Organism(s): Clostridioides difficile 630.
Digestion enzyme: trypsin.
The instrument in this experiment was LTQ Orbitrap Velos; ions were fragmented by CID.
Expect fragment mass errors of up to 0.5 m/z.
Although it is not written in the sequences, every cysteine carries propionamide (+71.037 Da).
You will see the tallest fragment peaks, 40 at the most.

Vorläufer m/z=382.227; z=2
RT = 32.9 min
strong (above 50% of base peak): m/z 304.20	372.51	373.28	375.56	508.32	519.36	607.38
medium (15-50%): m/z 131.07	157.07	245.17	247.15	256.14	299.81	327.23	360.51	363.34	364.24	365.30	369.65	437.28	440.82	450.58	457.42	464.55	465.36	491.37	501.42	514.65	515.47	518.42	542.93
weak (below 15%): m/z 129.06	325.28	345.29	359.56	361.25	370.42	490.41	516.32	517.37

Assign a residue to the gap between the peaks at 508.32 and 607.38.
Gap: 99.06 | Match: valine (V) | Residue mass: 99.07

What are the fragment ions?
437.28,y3 +YVR
508.32,y4 +A
607.38,y5 +V
304.20,y5^2+
157.07,b2 +GV
256.14,b3 +V
327.23,b4 +A
129.06,a2
373.28,parent-H2O^2+

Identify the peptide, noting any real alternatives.
- GVVAYVR, 0.90

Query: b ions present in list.
b2, b3 and b4.

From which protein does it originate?
Elongation factor 4 (lepA, Q182F4), residues 209 to 215.

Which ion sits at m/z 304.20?
At m/z 304.20: y5^2+, corresponding to the last 5 residues (VAYVR), charge 2+.

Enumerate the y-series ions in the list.
y3, y4 and y5.